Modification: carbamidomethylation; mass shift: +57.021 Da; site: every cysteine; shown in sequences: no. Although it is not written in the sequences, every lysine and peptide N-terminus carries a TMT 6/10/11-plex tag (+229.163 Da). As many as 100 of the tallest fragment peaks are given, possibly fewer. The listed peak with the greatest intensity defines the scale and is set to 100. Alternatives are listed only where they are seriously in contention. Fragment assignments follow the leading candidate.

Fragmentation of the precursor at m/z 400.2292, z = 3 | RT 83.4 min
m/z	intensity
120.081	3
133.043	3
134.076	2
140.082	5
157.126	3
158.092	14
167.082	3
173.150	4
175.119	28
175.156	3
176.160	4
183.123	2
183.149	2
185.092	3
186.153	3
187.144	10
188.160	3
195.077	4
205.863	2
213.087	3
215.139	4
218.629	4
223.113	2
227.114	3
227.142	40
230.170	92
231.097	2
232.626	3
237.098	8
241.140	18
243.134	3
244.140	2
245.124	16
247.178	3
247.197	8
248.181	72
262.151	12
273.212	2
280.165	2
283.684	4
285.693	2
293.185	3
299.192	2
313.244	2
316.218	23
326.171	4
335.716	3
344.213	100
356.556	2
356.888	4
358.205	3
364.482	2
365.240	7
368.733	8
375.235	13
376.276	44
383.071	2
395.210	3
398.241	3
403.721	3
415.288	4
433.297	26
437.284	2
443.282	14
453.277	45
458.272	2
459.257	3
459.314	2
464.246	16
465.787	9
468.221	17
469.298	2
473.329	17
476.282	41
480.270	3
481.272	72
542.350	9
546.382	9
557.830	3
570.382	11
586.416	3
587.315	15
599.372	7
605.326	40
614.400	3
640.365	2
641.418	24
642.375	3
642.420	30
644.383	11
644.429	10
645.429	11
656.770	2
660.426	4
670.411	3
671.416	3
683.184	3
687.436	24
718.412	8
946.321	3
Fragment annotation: {"b1": 344.21, "intact tag": 230.17, "b2": 481.27, "a2": 453.28, "y4": 476.28, "y5": 605.33, "y1": 175.12, "a1": 316.22, "b2 2+": 241.14, "y2-NH3": 245.12, "b2-NH3": 464.25, "y5-H2O": 587.32, "y1-NH3": 158.09, "y3": 375.24, "y2": 262.15, "int. TL-CO": 187.14, "y6": 718.41, "int. TL": 215.14, "y4-NH3": 459.26, "b2-NH3 2+": 232.63, "b5-H2O 2+": 403.72, "y3-NH3": 358.21, "int. LE": 243.13, "int. ET-H2O": 213.09, "y4-H2O": 458.27, "int. ET": 231.10, "y2-H2O": 244.14}
Sequences that fit:
* NHLETLSR	confident
Molecular formula: C48[13C]4H88N15[15N]O16 | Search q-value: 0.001 | Protein match: M-phase phosphoprotein 8 (MPHOSPH8, Q99549) | Taxon: Homo sapiens | Measured neutral mass: 1197.666 Da | Order not shown by the fragments: none

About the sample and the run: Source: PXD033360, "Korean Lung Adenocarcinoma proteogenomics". Biological source: Homo sapiens. Experimental condition: material: lung tissue; clinical group: never-smoker lung adenocarcinoma without EGFR or ALK alteration; extract: tryptic peptides, high-pH reversed-phase fraction, global proteome; fraction: 9. The protease used was trypsin. Fragmentation was carried out by HCD, with Q Exactive as the instrument.